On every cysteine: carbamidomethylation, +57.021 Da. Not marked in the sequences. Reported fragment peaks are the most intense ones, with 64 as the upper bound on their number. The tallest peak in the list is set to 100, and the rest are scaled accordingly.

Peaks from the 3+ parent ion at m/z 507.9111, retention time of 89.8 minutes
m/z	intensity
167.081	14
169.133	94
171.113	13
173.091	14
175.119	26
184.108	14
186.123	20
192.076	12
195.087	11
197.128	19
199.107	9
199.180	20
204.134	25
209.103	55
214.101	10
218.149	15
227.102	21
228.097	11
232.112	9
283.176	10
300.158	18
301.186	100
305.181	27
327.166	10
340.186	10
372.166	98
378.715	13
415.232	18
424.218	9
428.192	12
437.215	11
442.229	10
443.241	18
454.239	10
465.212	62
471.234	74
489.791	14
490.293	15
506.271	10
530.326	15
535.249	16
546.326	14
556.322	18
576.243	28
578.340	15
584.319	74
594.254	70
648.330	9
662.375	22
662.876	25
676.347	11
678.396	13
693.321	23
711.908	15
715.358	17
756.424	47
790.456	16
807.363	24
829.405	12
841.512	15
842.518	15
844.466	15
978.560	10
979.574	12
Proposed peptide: AHYVLMNVECSAK - almost certain
Mods: only the fixed ones
Elemental formula: C65H104N18O20S2
Calculated mass: 1520.7116 Da
Cleavages seen: 10 of 12
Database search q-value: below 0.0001
Order not shown by the fragments: A1-H2, A12-K13
What each peak is:
* 209.103 = b2
* 218.149 = y2
* 305.181 = y3
* 372.166 = b3
* 443.241 = a4
* 465.212 = y4
* 471.234 = b4
* 556.322 = a5
* 576.243 = y5-H2O
* 584.319 = b5
* 594.254 = y5
* 693.321 = y6
* 715.358 = b6
* 807.363 = y7
* 829.405 = b7

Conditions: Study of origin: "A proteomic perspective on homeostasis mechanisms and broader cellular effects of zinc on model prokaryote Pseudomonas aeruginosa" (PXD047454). The biological source of the sample is Pseudomonas aeruginosa PAO1. Experimental condition: material: cells; medium: M9 minimal medium; time: 16 h (mid-log phase). The sample was digested using trypsin. Source instrument: Q Exactive.